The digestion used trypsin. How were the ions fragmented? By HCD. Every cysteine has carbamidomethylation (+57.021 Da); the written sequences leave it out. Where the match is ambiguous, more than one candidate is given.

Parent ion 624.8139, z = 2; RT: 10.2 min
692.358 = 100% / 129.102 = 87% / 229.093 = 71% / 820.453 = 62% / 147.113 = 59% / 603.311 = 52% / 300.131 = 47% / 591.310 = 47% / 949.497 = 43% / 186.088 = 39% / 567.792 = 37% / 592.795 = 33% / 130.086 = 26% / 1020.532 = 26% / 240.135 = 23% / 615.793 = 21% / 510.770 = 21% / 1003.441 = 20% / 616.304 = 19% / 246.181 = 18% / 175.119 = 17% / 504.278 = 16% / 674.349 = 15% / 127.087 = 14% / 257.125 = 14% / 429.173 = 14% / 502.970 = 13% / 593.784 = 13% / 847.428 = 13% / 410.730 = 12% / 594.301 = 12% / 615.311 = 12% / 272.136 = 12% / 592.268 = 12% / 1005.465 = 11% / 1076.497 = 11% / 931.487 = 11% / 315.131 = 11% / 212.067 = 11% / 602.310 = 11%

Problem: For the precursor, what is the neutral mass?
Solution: It is 1247.613 Da, since (m/z − 1.00728) × 2 gives that value.

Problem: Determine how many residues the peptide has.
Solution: 12 residues in total.

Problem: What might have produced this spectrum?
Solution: [Carbamyl]-ANAEKTSGSNVK [almost certain, 99%]

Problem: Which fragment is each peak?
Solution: [(147.113, "y1 +K"), (246.181, "y2 +V"), (504.278, "y5 +GSN"), (591.310, "y6 +S"), (692.358, "y7 +T"), (820.453, "y8 +K"), (410.730, "y8++"), (949.497, "y9 +E"), (1020.532, "y10 +A"), (510.770, "y10++"), (567.792, "y11++ +N"), (229.093, "b2 +[Carbamyl]-AN"), (300.131, "b3 +A"), (429.173, "b4 +E"), (1003.441, "b10"), (129.102, "y1-H2O"), (130.086, "y1-NH3"), (674.349, "y7-H2O"), (931.487, "y9-H2O"), (212.067, "b2-NH3"), (272.136, "a3"), (616.304, "precursor-NH3++"), (186.088, "int NA"), (315.131, "int NAE")]

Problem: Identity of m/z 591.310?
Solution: The annotation at m/z 591.310 is y6, which stands for the last 6 residues (SGSNVK), charge 1+.

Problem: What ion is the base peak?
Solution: Assignment for m/z 692.358: y7, i.e. the last 7 residues (TSGSNVK), charge 1+.

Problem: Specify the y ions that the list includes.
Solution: y1, y2, y5, y6, y7, y8, y9, y10 and y11.

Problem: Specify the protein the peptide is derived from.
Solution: ATP synthase F(1) complex subunit epsilon, mitochondrial (ATP5F1E, P56381), residues 33 to 44.